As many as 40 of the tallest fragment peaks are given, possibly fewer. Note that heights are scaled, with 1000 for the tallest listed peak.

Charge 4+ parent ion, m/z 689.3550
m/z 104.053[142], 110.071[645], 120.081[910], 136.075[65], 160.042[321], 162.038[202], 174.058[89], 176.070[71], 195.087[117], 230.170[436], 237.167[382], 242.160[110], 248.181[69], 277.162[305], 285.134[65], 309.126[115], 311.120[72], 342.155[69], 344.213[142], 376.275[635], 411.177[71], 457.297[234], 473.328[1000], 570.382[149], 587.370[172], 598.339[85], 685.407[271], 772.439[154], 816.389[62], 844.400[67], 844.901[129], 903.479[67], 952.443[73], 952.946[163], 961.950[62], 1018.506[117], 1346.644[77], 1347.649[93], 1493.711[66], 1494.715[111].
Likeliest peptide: [+229.1629]-NLIDSMDQEAFHGFSFVNPK[+229.1629], almost certain
Modified residues: a TMT 6/10/11-plex tag on the N-terminus and a TMT 6/10/11-plex tag on K20
Formula: C119[13C]8H190N28[15N]2O36S
Monoisotopic mass: 2753.3889 Da
Mass error: +0.7 ppm
Matched intensity: 79%
Bond coverage: 13 of 19
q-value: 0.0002
Neutral mass: 2753.391 Da
Order not fixed by the main ion series: Q8-A10, H12-G13, F14-V17
Assignments: 104.053 -> imm. M | 110.071 -> imm. H | 120.081 -> imm. F | 195.087 -> HG internal | 230.170 -> cleaved tag | 237.167 -> y2 2+ | 285.134 -> FH internal | 342.155 -> FHG internal | 344.213 -> b1 | 376.275 -> y1 | 457.297 -> b2 | 473.328 -> y2 | 570.382 -> b3 | 587.370 -> y3 | 685.407 -> b4 | 772.439 -> b5 | 844.400 -> b13 2+ | 844.901 -> b13 2+ isotope | 903.479 -> b6 | 952.443 -> b15-H2O 2+ | 952.946 -> b15-H2O 2+ isotope | 1018.506 -> b7 | 1346.644 -> b10 | 1347.649 -> b10 isotope | 1493.711 -> b11 | 1494.715 -> b11 isotope

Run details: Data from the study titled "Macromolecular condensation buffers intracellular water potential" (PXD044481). The biological material was derived from Mus musculus. Experimental condition: material: primary lung fibroblasts; tmt channels: control, hypoosmotic, hyperosmotic, low temperature, high temperature (duplicates) mixed in one run. Enzyme used for proteolysis: trypsin. The instrument was Q Exactive, and the fragmentation method was HCD.